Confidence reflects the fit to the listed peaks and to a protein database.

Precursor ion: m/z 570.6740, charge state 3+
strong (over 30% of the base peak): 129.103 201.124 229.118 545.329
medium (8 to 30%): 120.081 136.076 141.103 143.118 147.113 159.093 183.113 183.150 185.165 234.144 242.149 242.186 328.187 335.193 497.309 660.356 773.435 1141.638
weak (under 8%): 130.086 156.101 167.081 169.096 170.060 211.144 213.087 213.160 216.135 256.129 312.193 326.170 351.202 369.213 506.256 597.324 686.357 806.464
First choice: DLVLKPASLIDPITSK - almost certain, 99%
Calculated mass: 1708.9975 Da; Error: +1.6 ppm; Bond coverage: 9 of 15; Protein match: MOP flippase family protein (TPHV1_10083, A0A0B7GTW3); Position in protein: 252-267
Explained peaks:
- y1-H2O, 129.103
- y1-NH3, 130.086
- internal PA-CO, 141.103
- y1, 147.113
- y3-H2O²⁺, 159.093
- internal PA, 169.096
- internal PI-CO, 183.150
- internal LV-CO, 185.165
- a2, 201.124
- internal PI, 211.144
- internal DP, 213.087
- internal LV, 213.160
- y2-H2O, 216.135
- b2, 229.118
- y2, 234.144
- internal LK, 242.186
- internal PAS, 256.129
- internal PIT, 312.193
- internal IDP, 326.170
- b3, 328.187
- y3, 335.193
- internal PASL, 369.213
- y5, 545.329
- internal PASLID, 597.324
- y6, 660.356
- y7, 773.435
- y11, 1141.638

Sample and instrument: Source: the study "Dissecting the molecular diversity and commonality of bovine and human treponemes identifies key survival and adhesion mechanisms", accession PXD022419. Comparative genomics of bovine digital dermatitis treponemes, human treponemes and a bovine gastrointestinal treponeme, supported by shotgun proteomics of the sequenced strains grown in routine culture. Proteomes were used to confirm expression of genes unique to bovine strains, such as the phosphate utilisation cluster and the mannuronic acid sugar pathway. Recorded for this sample: material: cell pellet. Protease for the digest: trypsin. These spectra were measured on Q Exactive.